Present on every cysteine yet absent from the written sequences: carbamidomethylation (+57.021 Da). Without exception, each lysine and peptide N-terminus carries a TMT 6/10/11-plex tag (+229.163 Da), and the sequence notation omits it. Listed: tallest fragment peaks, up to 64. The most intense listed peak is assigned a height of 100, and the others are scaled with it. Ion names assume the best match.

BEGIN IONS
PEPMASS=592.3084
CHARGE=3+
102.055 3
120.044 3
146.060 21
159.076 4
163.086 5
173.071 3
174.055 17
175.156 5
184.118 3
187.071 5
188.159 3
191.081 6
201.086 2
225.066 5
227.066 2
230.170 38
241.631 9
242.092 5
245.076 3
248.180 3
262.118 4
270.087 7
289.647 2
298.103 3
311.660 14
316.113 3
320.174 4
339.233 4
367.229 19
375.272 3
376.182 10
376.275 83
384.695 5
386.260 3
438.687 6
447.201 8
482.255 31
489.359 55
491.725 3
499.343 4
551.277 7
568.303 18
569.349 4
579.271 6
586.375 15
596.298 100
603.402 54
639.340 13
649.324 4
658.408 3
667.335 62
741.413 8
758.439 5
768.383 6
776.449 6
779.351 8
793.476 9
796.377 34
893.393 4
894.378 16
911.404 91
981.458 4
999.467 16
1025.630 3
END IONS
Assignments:
102.055 imm(E)
159.076 internal DA-CO
184.118 b1++
187.071 internal DA
201.086 internal AE
227.066 internal ED-H2O
230.170 intact tag
241.631 b2++
245.076 internal ED
262.118 internal AW(+3.99)
289.647 b3-H2O++
298.103 internal AED-H2O
316.113 internal AED
339.233 a1
367.229 b1
376.275 y1
447.201 b6-H2O++
482.255 b2
489.359 y2
491.725 b7++
568.303 a3
579.271 b3-NH3
586.375 y3-NH3
596.298 b3
603.402 y3
639.340 a4
649.324 b4-H2O
667.335 b4
768.383 a5
776.449 y4-NH3
779.351 b5-NH3
793.476 y4
796.377 b5
893.393 b6-H2O
894.378 b6-NH3
911.404 b6
ID: HDNAEDAW(+3.99)NLK
Posterior probability: 90%
PTMs: oxidation to kynurenine on W8
Calculated mass: 1773.9052 Da
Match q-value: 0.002
Protein's organism: Mus musculus
Observed mass: 1773.903 Da
Residues the ladder does not order: none

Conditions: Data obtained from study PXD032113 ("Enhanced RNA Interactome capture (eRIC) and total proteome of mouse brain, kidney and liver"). Sample origin: Mus musculus. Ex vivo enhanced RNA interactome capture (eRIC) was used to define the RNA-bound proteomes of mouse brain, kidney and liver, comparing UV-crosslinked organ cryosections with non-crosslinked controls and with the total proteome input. Protein digestion was performed with trypsin. Acquisition instrument: Orbitrap Fusion Lumos.